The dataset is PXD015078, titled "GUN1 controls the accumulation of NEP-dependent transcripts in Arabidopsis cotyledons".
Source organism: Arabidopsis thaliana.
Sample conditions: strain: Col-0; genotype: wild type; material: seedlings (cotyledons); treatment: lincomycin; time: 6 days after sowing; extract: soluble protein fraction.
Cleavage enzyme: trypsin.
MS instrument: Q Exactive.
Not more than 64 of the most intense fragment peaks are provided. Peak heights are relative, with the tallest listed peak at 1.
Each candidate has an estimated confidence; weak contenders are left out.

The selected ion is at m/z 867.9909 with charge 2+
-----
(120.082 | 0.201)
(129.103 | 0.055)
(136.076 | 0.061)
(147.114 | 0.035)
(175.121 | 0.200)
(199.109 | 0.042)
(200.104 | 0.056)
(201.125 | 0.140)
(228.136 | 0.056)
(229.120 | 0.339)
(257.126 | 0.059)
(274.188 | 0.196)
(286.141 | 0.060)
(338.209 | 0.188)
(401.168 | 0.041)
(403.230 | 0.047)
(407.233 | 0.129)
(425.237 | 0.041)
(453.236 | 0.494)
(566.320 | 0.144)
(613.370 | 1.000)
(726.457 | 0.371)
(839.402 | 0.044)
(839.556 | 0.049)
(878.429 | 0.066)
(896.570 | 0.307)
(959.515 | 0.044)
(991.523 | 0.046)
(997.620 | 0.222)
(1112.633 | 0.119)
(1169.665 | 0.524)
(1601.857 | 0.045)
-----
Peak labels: 175.121 (y1+), 201.125 (int(LD-CO)), 229.120 (int(LD)), 274.188 (y2+), 286.141 (int(DLG)), 338.209 (b3+), 401.168 (int(DLGD)), 403.230 (y3+), 453.236 (b4+), 566.320 (b5+), 613.370 (y5+), 726.457 (y6+), 839.402 (b8+), 878.429 (b9-H2O+), 896.570 (y8+), 991.523 (b10-H2O+), 997.620 (y9+), 1112.633 (y10+), 1169.665 (y11+)
Putative peptide: (pyro)-QILDLGDTGLLPLEVR (confidence 99%)
Chemical formula: C78H131N19O25
Calculated monoisotopic mass: 1733.9564 Da
Precursor mass error: +6.3 ppm
Matched intensity: 84%
Cleavages seen: 11 of 15
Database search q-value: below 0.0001
Observed mass: 1733.967 Da